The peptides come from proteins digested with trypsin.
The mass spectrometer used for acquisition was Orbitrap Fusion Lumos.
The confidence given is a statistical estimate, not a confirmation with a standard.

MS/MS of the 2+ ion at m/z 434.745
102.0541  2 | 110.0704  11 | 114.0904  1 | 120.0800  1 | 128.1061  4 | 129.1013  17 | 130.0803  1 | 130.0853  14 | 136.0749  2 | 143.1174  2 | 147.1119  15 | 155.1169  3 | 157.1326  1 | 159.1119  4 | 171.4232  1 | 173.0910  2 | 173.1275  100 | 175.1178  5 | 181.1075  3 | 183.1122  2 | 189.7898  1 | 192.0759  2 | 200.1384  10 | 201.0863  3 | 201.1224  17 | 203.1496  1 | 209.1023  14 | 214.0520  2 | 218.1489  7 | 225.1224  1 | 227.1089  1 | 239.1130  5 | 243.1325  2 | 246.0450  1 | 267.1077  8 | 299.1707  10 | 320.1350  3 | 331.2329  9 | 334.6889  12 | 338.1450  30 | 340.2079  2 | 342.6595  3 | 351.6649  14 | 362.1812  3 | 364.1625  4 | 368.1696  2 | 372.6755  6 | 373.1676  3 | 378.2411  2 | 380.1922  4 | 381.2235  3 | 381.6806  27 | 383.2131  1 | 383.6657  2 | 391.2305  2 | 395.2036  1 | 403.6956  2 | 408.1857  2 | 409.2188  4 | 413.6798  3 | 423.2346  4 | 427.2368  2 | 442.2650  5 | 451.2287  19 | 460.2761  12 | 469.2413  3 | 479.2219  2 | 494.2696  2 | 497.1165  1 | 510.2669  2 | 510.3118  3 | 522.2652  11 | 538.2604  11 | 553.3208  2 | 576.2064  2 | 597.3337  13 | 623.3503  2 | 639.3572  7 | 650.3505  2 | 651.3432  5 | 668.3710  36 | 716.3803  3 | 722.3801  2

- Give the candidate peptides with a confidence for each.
  SIAHELAK
How sure: 99%

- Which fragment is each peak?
  173.1275 a2 | 668.3710 y6 | 338.1450 int. AHE | 451.2287 int. IAHE | 129.1013 y1-H2O | 201.1224 b2 | 147.1119 y1 | 209.1023 int. AH | 130.0853 y1-NH3 | 597.3337 y5 | 334.6889 y6²⁺ | 460.2761 y4 | 538.2604 b5 | 110.0704 imm. H | 200.1384 y2-H2O | 299.1707 y5²⁺ | 331.2329 y3 | 267.1077 int. HE | 218.1489 y2 | 651.3432 b6 | 442.2650 y4-H2O | 239.1130 int. HE-CO | 380.1922 int. HEL | 409.2188 b4 | 181.1075 int. AH-CO | 381.2235 a4 | 362.1812 int. HEL-H2O | 320.1350 int. AHE-H2O | 391.2305 y7²⁺ | 183.1122 b2-H2O | 722.3801 b7 | 623.3503 a6 | 243.1325 int. EL | 510.2669 a5 | 102.0541 imm. E | 225.1224 int. EL-H2O

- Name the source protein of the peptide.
  Short-chain dehydrogenase/reductase SDR (Fjoh_3794, A5FDB8), residues 21 to 28.

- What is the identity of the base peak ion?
  Ion: a2. m/z: 173.1275. Corresponds to the first 2 residues (SI), charge 1+, minus CO.

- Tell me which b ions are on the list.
  b2, b4, b5, b6 and b7.